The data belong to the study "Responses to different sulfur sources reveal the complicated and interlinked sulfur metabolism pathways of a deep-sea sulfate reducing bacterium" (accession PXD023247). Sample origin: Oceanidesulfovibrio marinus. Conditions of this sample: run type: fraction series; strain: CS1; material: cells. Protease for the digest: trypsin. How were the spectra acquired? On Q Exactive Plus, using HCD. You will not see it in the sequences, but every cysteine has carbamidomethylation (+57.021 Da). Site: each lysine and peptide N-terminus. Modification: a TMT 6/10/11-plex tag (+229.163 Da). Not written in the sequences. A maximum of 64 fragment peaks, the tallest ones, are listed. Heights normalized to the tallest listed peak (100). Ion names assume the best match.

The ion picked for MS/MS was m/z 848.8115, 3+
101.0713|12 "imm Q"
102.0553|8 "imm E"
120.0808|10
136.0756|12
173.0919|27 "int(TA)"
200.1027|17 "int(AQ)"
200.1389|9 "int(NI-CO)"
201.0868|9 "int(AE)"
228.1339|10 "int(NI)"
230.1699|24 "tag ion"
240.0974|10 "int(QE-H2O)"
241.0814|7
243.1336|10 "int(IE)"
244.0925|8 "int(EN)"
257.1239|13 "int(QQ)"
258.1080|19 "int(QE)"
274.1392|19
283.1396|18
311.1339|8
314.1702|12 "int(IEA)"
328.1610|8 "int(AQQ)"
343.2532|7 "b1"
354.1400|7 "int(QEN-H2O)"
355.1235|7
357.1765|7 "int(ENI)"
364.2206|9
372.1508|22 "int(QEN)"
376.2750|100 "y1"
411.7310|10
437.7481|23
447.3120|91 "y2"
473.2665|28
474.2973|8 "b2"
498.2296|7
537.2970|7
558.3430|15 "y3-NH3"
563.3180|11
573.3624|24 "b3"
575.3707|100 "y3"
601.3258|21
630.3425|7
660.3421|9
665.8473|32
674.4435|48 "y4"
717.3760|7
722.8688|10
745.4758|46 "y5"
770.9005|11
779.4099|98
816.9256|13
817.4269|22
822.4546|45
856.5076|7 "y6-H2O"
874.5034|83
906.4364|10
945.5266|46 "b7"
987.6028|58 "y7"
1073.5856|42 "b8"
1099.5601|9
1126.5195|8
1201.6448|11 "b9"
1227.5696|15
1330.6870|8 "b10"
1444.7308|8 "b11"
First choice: LMVTAEAQQENIIEAVQAK
ID confidence: 0.99
Runners-up: -
PTMs: only the fixed ones
Calculated mass: 2543.4035 Da
Precursor error: +3.6 ppm
Share of listed intensity explained: 60%
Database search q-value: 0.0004
Protein: Response regulator (DQK91_15545, A0A6P1ZEN5)
Location: 85-103
Observed mass: 2543.413 Da
Order not fixed by the main ion series: T4-A7, I13-E14